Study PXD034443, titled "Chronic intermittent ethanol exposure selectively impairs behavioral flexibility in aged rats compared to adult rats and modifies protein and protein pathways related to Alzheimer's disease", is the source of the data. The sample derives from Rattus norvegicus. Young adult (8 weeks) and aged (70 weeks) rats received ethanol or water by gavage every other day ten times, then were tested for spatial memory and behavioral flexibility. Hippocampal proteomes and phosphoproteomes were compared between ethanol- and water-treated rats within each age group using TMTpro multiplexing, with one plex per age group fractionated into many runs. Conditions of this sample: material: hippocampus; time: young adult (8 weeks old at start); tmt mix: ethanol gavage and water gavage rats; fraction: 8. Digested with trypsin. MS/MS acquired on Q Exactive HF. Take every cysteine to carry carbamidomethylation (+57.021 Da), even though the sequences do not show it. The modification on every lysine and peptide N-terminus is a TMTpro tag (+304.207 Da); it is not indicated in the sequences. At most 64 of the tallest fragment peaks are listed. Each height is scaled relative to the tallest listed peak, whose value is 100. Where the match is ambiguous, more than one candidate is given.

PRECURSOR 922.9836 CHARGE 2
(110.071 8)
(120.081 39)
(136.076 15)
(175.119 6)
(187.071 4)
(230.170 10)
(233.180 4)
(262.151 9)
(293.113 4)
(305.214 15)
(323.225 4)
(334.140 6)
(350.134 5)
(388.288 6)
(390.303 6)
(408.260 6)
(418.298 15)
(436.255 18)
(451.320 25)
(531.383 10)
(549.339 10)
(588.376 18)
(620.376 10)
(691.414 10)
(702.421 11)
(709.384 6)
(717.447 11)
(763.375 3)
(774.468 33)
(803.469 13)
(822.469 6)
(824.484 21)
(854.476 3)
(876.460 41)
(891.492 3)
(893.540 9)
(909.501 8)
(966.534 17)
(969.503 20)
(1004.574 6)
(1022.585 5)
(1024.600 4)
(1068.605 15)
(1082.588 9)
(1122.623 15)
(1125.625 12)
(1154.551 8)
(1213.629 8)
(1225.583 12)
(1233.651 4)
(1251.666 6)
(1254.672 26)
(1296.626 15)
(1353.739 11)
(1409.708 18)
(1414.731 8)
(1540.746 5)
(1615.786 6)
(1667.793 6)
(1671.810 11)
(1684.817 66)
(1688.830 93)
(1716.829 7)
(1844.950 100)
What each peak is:
1844.950: prec
876.460: y7
969.503: b6
436.255: b1
1409.708: y12
136.076: imm(Y)
305.214: whole tag
1296.626: y11
1225.583: y10
691.414: b4
620.376: b3
549.339: b2
262.151: y2
1082.588: b7
1154.551: y9
1213.629: b8
408.260: a1
175.119: y1
350.134: internal AYD
763.375: y6
854.476: b5
Best hit: MLAAYDLMIQESR (confident)
Chemical formula: C74[13C]7H134N18[15N]2O24S2; Monoisotopic mass: 1843.9497 Da; Precursor error: +1.6 ppm; Intensity explained: 36%; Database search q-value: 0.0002; Source protein: Inactive phospholipase C-like protein 1 (Plcl1, Q62688); Measured neutral mass: 1843.953 Da